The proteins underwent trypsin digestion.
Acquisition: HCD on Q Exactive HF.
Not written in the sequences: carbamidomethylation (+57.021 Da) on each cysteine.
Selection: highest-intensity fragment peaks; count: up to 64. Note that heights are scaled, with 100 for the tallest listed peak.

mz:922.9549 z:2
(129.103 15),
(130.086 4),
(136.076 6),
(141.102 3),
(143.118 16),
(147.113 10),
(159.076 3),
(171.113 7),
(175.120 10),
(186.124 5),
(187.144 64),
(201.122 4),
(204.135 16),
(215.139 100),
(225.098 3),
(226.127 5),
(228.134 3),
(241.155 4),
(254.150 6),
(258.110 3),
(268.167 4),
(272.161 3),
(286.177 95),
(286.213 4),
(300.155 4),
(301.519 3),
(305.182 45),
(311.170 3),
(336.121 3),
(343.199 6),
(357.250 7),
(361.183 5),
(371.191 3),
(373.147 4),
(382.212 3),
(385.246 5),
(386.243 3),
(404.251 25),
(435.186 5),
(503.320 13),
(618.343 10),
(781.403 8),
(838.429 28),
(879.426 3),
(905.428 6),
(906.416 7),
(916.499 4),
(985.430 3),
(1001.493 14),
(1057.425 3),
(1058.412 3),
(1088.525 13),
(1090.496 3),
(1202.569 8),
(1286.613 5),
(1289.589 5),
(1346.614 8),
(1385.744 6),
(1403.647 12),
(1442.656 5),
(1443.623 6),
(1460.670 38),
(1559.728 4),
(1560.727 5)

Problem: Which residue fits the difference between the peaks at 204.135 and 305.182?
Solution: The interval measures 101.047 and matches threonine (T), residue mass 101.048.

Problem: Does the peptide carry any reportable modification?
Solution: No, none to report.

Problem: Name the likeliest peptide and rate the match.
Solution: TLAVGGGSNSYGYDVVTGK
How sure: 99%

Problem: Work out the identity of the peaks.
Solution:
129.103 y1-H2O
130.086 y1-NH3
136.076 immonium Y
143.118 internal AV-CO
147.113 y1
159.076 internal TG
171.113 internal AV
186.124 y2-H2O
187.144 a2
201.122 internal VT
204.135 y2
215.139 b2
228.134 internal AVG
268.167 b3-H2O
286.177 b3
305.182 y3
336.121 internal GYD
357.250 a4
385.246 b4
386.243 y4-H2O
404.251 y4
435.186 internal GYDV
503.320 y5
618.343 y6
781.403 y7
838.429 y8
1001.493 y9
1088.525 y10
1202.569 y11
1289.589 y12
1346.614 y13
1403.647 y14
1442.656 y15-H2O
1443.623 y15-NH3
1460.670 y15
1559.728 y16
1560.727 y16 iso1